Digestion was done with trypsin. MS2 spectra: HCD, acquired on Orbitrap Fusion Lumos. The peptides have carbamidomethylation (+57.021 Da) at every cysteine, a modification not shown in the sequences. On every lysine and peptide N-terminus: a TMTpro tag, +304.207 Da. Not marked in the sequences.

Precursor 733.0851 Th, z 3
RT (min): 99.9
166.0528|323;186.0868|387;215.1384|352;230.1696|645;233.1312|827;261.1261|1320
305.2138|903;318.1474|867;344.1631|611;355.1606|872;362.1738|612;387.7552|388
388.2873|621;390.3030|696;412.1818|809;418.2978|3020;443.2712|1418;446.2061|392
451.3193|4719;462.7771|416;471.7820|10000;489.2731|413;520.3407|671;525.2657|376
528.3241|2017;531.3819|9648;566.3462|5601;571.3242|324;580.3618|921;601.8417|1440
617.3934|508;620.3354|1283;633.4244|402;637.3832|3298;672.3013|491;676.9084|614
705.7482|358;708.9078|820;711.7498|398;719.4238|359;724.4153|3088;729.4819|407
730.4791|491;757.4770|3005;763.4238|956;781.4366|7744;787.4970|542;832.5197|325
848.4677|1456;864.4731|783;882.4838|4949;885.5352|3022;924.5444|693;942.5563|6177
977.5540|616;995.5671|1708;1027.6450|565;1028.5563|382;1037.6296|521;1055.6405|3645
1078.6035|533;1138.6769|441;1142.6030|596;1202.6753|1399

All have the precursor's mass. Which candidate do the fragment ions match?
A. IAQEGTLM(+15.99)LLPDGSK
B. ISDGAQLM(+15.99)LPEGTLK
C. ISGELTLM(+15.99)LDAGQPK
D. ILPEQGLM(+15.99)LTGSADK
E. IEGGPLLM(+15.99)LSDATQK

D, which is ILPEQGLM(+15.99)LTGSADK. The b and y ions that match come to 3 for A, 2 for B, 2 for C, 15 for D and 2 for E.

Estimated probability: 0.99
Identified fragments: 531.38 [b2], 781.44 [y5], 942.56 [b6], 566.35 [y2], 882.48 [y6], 451.32 [y1], 1055.64 [b7], 637.38 [y3], 724.42 [y4], 885.54 [b5], 418.30 [b1], 757.48 [b4], 995.57 [y7], 1202.68 [b8], 261.13 [internal LM(+15.99)], 763.42 [y5-H2O], 305.21 [intact tag], 355.16 [internal PEQ], 318.15 [internal GLM(+15.99)], 233.13 [internal LM(+15.99)-CO], 412.18 [internal PEQG], 864.47 [y6-H2O], 390.30 [a1], 924.54 [b6-H2O], 977.55 [y7-H2O], 362.17 [internal M(+15.99)LT], 344.16 [internal M(+15.99)LT-H2O], 1142.60 [y8], 1027.65 [a7], 1078.60 [y8-CH4SO], 1037.63 [b7-H2O], 672.30 [internal PEQGLM(+15.99)], 1138.68 [b8-CH4SO], 729.48 [a4], 711.75 [parent-CH4SO^3], 446.21 [internal QGLM(+15.99)], 186.09 [internal QG], 525.27 [internal PEQGL], 215.14 [internal LT]